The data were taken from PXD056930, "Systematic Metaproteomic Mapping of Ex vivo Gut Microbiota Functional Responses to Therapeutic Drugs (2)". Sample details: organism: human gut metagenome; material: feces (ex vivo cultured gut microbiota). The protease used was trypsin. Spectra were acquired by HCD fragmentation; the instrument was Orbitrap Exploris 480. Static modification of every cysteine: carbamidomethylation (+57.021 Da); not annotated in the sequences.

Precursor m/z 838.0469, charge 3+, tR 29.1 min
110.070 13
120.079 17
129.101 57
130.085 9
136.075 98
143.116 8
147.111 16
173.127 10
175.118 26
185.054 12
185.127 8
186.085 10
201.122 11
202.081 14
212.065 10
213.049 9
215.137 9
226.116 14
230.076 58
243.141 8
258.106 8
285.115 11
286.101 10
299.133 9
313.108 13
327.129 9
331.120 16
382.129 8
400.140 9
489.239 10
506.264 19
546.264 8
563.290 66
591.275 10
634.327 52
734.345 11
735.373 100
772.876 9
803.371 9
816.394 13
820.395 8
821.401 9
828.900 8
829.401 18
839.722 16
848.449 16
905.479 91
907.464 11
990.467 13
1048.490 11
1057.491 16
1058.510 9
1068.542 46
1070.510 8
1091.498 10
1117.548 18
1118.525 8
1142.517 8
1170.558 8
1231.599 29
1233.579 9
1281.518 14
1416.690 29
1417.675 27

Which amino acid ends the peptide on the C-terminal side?
R = arginine.

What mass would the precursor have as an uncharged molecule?
Mass (neutral) 2511.119 Da, computed as (m/z − 1.00728) × 3.

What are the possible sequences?
DNTSN[Deamidated]GTYNKGQYYGITAGPAYR
Conf.: 0.95

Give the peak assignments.
175.118 (y1); 506.264 (y4); 563.290 (y5); 634.327 (y6); 735.373 (y7); 848.449 (y8); 905.479 (y9); 1068.542 (y10); 1231.599 (y11); 1416.690 (y13); 990.467 (y18^2); 1091.498 (y20^2); 230.076 (b2); 331.120 (b3); 1281.518 (b12); 489.239 (y4-NH3); 546.264 (y5-NH3); 821.401 (y15-NH3^2); 212.065 (b2-H2O); 213.049 (b2-NH3); 313.108 (b3-H2O); 400.140 (b4-H2O); 202.081 (a2); 186.085 (int GQ); 215.137 (int IT); 226.116 (int AGP); 243.141 (int NK); 327.129 (int YY); 136.075 (immonium Y)

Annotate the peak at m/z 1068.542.
m/z 1068.542 is identified as y10, representing the last 10 residues (YGITAGPAYR), charge 1+.